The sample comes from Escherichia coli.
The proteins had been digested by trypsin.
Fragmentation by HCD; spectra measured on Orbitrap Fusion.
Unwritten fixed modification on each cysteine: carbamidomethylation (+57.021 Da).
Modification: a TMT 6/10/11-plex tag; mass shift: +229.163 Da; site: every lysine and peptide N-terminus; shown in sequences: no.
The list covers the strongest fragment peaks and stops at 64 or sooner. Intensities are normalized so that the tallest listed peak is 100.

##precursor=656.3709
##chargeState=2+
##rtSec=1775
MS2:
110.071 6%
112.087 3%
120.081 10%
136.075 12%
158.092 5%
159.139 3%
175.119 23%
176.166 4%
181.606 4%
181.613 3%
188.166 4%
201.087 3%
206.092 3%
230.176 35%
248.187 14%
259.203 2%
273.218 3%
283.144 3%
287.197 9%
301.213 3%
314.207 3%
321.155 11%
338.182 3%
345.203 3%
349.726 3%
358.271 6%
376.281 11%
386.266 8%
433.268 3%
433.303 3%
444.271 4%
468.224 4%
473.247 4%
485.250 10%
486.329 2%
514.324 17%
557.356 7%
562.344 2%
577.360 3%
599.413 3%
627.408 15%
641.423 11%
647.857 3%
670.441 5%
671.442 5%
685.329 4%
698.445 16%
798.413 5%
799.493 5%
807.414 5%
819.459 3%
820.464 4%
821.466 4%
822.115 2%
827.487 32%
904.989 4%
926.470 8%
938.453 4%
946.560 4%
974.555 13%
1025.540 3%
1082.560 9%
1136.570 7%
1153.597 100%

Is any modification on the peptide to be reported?
None to report.

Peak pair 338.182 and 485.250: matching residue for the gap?
A residue mass of 147.068, that of phenylalanine (F), matches the observed gap of 147.068.

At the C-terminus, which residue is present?
R (arginine).

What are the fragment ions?
b6 at 827.487, y1 at 175.119, b3 at 514.324, b5 at 698.445, b4 at 627.408, b7 at 974.555, immonium Y at 136.075, y2-NH3 at 321.155, y3 at 485.250, immonium F at 120.081, y7 at 926.470, y6 at 798.413, a5 at 670.441, y1-NH3 at 158.092, a7 at 946.560, y5 at 685.329, y3-NH3 at 468.224, y8 at 1025.540, immonium R-NH3 at 112.087, y2 at 338.182, parent-NH3²⁺ at 647.857

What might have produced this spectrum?
GVQLAEFYR
Assignment confidence: near certain

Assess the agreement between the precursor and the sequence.
The error is +6.6 ppm, given a calculated m/z of 656.3666.

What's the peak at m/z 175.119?
m/z 175.119: y1, the last residue (R), charge 1+.